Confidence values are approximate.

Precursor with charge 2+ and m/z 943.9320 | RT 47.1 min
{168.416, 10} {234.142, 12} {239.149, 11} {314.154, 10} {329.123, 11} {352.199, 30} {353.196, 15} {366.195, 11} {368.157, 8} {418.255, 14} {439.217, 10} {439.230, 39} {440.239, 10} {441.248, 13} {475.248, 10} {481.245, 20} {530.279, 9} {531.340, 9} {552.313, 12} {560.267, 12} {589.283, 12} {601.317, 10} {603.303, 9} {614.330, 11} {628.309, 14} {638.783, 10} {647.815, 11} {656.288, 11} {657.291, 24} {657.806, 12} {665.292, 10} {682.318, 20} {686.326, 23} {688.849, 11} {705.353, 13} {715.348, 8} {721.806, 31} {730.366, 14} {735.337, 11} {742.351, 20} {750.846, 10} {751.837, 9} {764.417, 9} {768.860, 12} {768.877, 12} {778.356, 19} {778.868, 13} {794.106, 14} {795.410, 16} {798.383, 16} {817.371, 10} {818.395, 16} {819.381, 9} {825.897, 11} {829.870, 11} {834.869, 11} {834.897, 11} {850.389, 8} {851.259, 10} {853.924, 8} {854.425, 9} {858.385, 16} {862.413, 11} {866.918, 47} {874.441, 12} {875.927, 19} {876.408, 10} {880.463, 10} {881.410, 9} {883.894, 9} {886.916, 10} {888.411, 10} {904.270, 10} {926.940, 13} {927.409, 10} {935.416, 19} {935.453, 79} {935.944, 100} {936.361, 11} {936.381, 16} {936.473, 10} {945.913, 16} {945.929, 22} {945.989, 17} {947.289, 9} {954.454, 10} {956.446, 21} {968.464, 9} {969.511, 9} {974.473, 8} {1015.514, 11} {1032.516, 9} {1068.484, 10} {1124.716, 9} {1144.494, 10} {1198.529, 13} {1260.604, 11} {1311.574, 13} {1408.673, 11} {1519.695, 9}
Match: MSLIMNENHSSFSYAR (prob. 90%)
Bond coverage: 8 of 15; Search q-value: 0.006; Order not fixed by the main ion series: M1-S2, N6-E7, S11-R16
Labelled peaks: 314.154 -> b3-H2O, 656.288 -> y11 2+, 721.806 -> y12 2+, 730.366 -> y6, 778.356 -> y13 2+, 817.371 -> y7, 819.381 -> b7, 825.897 -> y14-H2O 2+, 834.897 -> y14 2+, 935.416 -> precursor-NH3 2+, 954.454 -> y8, 1068.484 -> y9, 1311.574 -> y11

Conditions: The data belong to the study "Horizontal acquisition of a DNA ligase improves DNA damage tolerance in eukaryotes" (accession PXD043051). Organism(s): Adineta vaga. Conditions of this sample: material: whole animal soluble protein extract. Proteolysis was carried out with trypsin. The measurements were made on timsTOF Pro.